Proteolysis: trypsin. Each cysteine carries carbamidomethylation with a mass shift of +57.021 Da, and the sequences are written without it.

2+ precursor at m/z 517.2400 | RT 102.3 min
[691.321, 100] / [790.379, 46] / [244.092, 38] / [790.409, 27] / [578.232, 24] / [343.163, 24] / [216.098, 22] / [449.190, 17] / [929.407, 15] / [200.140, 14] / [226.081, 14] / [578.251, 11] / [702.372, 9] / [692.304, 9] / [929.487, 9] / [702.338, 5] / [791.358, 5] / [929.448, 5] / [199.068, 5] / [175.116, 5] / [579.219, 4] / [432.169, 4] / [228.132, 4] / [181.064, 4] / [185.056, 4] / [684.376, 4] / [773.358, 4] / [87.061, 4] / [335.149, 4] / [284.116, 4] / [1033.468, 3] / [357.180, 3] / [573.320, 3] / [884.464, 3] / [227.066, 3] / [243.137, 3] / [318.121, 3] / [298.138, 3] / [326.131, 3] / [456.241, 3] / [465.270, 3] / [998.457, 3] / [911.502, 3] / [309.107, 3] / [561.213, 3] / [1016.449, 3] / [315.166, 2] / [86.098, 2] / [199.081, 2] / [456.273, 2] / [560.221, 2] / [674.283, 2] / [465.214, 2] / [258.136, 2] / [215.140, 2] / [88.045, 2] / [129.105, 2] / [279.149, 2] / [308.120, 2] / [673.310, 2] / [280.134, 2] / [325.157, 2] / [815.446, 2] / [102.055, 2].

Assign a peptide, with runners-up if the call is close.
  NEVLENCR (high, 99%)

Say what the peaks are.
86.098 immonium L/I, 102.055 immonium E, 175.116 y1, 216.098 a2, 226.081 b2-H2O, 227.066 b2-NH3, 244.092 b2, 315.166 a3, 318.121 y2-NH3, 326.131 b3-NH3, 335.149 y2, 343.163 b3, 432.169 y3-NH3, 449.190 y3, 456.241 b4, 560.221 y4-H2O, 561.213 y4-NH3, 578.232 y4, 673.310 y5-H2O, 674.283 y5-NH3, 691.321 y5, 773.358 y6-NH3, 790.379 y6, 1033.468 prec

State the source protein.
Aliphatic amidase (amiE, O25067, Helicobacter pylori), residues 29 to 36.

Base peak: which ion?
That's y5 at m/z 691.321, in other words the last 5 residues (LENCR), charge 1+.

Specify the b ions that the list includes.
b2, b3 and b4.